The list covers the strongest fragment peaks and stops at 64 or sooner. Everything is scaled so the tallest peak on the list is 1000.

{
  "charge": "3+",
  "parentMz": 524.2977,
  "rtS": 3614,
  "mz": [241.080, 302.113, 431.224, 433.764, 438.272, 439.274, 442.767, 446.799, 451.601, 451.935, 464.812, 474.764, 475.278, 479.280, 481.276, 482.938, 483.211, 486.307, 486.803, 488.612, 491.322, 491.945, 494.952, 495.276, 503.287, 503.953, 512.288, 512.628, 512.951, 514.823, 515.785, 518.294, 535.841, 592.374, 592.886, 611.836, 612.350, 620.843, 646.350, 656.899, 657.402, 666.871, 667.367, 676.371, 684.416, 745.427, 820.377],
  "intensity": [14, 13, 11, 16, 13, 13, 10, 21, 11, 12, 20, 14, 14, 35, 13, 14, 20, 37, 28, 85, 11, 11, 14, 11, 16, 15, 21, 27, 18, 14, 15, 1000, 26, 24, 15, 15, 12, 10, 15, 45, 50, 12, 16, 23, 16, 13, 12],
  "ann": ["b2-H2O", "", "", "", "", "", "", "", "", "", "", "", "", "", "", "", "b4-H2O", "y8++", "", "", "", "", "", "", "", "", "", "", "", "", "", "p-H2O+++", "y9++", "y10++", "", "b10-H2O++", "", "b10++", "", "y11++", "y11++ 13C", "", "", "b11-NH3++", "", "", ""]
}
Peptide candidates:
- EEELVKVREKQLA | 90%
Modifications: none | Calculated monoisotopic mass: 1569.8726 Da | Matched intensity: 67% | Cleavages seen: 5 of 12 | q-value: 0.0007 | Protein match: Myosin-9 (MYH9, P35579) | Residues: 851-863 | Organism: Homo sapiens | Observed mass: 1569.871 Da | Order not shown by the fragments: K6-K10, Q11-A13

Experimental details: Sample species: Homo sapiens. The study profiles HLA class I and class II (HLA-DR) ligandomes of primary acute myeloid leukemia tumor samples and two AML cell lines to look for endogenous neoantigens from recurrent shared mutations such as NPM1. Thirteen patient PBMC samples were each measured three times with complementary acquisition methods on an Orbitrap Elite, and the cell lines were measured on a Fusion Lumos. Experimental condition: material: peripheral blood mononuclear cells; clinical group: acute myeloid leukemia; extract: HLA-bound peptides (immunoprecipitation). Keep in mind that nobody digested this sample with a protease before measuring it. Fragmented using CID.